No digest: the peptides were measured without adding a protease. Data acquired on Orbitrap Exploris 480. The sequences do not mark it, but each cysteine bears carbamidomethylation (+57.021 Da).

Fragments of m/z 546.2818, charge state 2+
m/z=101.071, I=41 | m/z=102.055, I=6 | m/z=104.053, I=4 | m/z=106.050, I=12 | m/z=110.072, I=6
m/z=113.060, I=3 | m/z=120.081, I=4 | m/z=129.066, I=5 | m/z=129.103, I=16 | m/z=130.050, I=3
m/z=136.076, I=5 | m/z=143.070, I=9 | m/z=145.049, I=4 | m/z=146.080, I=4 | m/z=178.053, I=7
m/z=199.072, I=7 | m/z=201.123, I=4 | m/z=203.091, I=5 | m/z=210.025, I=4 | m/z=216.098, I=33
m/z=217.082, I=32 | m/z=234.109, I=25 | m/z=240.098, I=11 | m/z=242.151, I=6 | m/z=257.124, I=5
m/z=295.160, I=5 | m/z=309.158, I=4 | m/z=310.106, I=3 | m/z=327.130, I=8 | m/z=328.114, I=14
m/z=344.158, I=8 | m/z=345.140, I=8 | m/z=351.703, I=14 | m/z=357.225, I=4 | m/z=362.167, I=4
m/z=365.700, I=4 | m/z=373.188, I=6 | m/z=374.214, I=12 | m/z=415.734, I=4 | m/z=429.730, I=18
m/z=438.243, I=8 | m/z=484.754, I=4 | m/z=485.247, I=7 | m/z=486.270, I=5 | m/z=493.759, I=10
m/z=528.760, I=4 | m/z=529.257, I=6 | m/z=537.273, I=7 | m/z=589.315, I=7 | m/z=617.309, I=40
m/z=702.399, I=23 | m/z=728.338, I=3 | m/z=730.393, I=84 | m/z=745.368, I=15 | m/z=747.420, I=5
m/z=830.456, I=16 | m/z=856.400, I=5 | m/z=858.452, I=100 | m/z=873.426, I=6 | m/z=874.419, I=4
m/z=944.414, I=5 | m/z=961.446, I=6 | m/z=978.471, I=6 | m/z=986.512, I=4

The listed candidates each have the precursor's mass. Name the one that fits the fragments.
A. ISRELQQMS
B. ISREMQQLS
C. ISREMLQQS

C = ISREMLQQS. Series b and y, matched ions: 7 for A, 12 for B and 15 for C.

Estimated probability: 99%
Matched peaks:
ion	m/z
y1	106.050
y2	234.109
y3	362.167
y8	978.471
b2	201.123
b3	357.225
b4	486.270
b5	617.309
b5++	309.158
b6	730.393
b6++	365.700
b7	858.452
b7++	429.730
b8	986.512
b8++	493.759
y2-H2O	216.098
y2-NH3	217.082
y3-H2O	344.158
y3-NH3	345.140
y7-H2O	873.426
y7-NH3	874.419
y8-NH3	961.446
b8-H2O++	484.754
b8-NH3++	485.247
a5	589.315
a6	702.399
a7	830.456
precursor-H2O++	537.273
internal LQ	242.151
internal QQ	257.124
imm. Q	101.071
imm. E	102.055
imm. M	104.053